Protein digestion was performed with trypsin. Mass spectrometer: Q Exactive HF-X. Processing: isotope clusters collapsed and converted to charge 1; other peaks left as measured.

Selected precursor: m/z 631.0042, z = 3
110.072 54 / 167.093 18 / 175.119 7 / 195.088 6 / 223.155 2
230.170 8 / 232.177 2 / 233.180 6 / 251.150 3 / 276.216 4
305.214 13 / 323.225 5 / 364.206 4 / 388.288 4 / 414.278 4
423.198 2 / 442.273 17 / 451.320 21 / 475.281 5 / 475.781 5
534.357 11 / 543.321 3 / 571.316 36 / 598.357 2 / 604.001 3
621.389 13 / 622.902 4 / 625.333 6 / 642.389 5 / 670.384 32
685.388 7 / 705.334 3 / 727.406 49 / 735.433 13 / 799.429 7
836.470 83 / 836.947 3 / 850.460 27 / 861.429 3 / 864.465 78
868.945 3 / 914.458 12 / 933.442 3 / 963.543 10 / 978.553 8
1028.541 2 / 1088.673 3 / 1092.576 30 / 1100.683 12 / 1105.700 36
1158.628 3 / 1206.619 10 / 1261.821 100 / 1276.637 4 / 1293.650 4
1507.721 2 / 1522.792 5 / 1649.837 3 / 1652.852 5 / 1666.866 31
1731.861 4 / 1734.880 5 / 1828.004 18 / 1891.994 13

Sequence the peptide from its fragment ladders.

The precursor at m/z 631.0042 with charge 3+ has a neutral mass of 1889.991 Da.

The y ladder begins at 19.018 (water plus a proton) and is read from the C-terminus:
y1 451.320: +432.302 = K(+304.21)
y2 598.357: +147.037 = M(+15.99)
y3 685.388: +87.031 = S
y4 799.429: +114.041 = N
y5 914.458: +115.029 = D
Remaining mass between the last y ion and MH+: 976.54 = an unread stretch

b series, read from the N-terminus, starting from a proton (1.007):
b1 442.273: +441.266 = H with the terminal +304.21
b2 571.316: +129.043 = E
b3 670.384: +99.068 = V
b4 727.406: +57.022 = G
b5 864.465: +137.059 = H
b7 1092.576: +228.111 = perhaps D + L/I, or E + V, or M + P (order unknown)
b8 1206.619: +114.043 = N
b9 1293.650: +87.031 = S
Delta mass, final b ion to full peptide (MH+ minus water): 579.34 = perhaps K(+304.21) + M(+15.99) (order unknown)

The complement of y 914.458 lies 113.08 from b 864.465: L/I

Peptide matched to the spectrum: (tmtpro)-HEVGHIDNSM(ox)K(tmtpro), computed mass 1889.991 Da. Telling L from I takes more than these masses.

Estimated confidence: very strong, 99%
Annotated peaks: imm H 110.072; internal GH-CO 167.093; internal GH 195.088; internal HI-CO 223.155; internal HI 251.150; cleaved tag 305.214; b4++ 364.206; a1 414.278; internal EVGH 423.198; b1 442.273; y1 451.320; y2-CH4SO 534.357; a2 543.321; b2 571.316; y2 598.357; y3-CH4SO 621.389; prec-NH3+++ 625.333; a3 642.389; b3 670.384; y3 685.388; b4 727.406; y4-CH4SO 735.433; y4 799.429; a5 836.470; y5-CH4SO 850.460; b5 864.465; y5 914.458; y6-CH4SO 963.543; b7 1092.576; b8 1206.619; b9 1293.650